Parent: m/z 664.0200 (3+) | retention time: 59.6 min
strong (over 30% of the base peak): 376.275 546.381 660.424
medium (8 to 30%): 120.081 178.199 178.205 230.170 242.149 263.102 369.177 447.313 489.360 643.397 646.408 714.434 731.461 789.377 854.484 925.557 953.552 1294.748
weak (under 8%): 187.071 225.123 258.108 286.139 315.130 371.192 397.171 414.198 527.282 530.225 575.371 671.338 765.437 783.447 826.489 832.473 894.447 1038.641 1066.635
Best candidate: IQEGVFDINNEANGIK[TMT6plex] (0.99)
Mods: a TMT 6/10/11-plex tag on K16
Theoretical neutral mass: 1989.0370 Da
Matched intensity: 67%
Organism: Mus musculus
Order not fixed by the main ion series: I1-Q2, G4-V5, F6-D7, I8-E11
Peak labels:
  376.275 y1
  489.360 y2
  546.381 y3
  660.424 y4
  731.461 y5
  242.149 b2
  371.192 b3
  527.282 b5
  789.377 b7
  643.397 y4-NH3
  714.434 y5-NH3
  225.123 b2-NH3
  187.071 int EG
  258.108 int QE
  263.102 int FD
  286.139 int EGV
  315.130 int QEG
  414.198 int QEGV
  120.081 immonium F
  230.170 tag ion

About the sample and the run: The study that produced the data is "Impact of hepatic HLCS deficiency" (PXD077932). The specimen is from Mus musculus. The sample: run type: fraction series; material: liver; genotype: Hlcs floxed; time: 24 h fasted; tmt mix: eGFP-injected control and iCre-injected Hlcs liver knockout; fraction: 19. Protein cleavage by trypsin. Acquisition details: instrument Orbitrap Fusion Lumos, fragmentation HCD.